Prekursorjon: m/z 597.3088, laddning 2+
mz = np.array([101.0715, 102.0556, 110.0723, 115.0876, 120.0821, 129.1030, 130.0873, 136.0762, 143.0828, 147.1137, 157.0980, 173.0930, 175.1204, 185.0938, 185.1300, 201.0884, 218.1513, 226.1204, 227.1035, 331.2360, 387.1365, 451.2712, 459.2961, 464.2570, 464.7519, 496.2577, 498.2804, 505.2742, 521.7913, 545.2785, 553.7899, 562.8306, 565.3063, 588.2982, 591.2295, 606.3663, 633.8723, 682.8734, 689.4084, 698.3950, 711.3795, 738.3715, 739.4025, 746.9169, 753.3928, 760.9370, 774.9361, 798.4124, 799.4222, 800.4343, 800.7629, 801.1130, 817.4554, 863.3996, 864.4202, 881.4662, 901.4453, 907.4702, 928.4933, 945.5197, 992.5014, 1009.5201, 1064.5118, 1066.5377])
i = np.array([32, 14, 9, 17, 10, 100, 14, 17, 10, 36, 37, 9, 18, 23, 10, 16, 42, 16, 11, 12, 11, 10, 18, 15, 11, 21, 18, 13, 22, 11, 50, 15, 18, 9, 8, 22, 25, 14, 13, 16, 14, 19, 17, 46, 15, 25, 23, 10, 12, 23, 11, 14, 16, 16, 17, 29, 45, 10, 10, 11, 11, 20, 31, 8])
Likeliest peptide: SPQQM(+15.99)FGAIAK (confidence 0.98)
Monoisotopic mass: 1192.5910 Da; Error: +10.0 ppm; Matched intensity: 42%; Residues whose order the peaks leave open: Q4-M5, G7-A8
Explained peaks: y1 (147.1137) | y2 (218.1513) | y3 (331.2360) | y5 (459.2961) | y6 (606.3663) | y8 (881.4662) | y9 (1009.5201) | y10^2+ (553.7899) | b2 (185.0938) | y1-H2O (129.1030) | y1-NH3 (130.0873) | y9-CH4SO (945.5197) | y9-NH3 (992.5014) | y10-CH4SO^2+ (521.7913) | y10-NH3^2+ (545.2785) | a2 (157.0980) | p-CH4SO^2+ (565.3063) | p-H2O^2+ (588.2982) | immonium Q (101.0715) | immonium F (120.0821)

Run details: The protease used was trypsin. Which instrument and fragmentation? Orbitrap Exploris 480 and HCD.